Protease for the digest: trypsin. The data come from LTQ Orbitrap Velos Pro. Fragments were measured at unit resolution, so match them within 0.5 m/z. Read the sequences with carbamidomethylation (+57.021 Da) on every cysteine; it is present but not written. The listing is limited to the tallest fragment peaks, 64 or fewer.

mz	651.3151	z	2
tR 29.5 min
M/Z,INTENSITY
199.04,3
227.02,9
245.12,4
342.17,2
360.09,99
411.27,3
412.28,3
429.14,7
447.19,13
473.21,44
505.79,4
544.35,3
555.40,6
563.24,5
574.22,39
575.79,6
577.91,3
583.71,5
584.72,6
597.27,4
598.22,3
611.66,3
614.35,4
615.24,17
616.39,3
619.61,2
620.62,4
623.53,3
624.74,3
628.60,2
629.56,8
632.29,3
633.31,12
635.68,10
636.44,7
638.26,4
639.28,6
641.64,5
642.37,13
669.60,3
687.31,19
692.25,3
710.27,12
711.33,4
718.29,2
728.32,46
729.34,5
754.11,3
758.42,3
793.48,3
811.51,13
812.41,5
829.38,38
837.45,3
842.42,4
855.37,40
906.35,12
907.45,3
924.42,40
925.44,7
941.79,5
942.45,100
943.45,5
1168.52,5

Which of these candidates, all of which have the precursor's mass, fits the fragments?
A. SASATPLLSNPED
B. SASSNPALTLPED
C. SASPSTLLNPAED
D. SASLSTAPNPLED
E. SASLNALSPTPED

Option B, SASSNPALTLPED. Matched b and y ions stand at 4 for A, 13 for B, 1 for C, 4 for D and 8 for E.

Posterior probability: 0.99
Marked peaks:
245.12,y2-H2O
342.17,y3-H2O
360.09,y3
429.14,b5-H2O
447.19,b5
473.21,y4
544.35,b6
574.22,y5
597.27,b7-H2O
615.24,b7
616.39,b7 iso1
642.37,p-H2O++
687.31,y6
710.27,b8-H2O
728.32,b8
729.34,b8 iso1
758.42,y7
829.38,b9
837.45,y8-H2O
855.37,y8
924.42,b10-H2O
942.45,b10
943.45,b10 iso1
1168.52,b12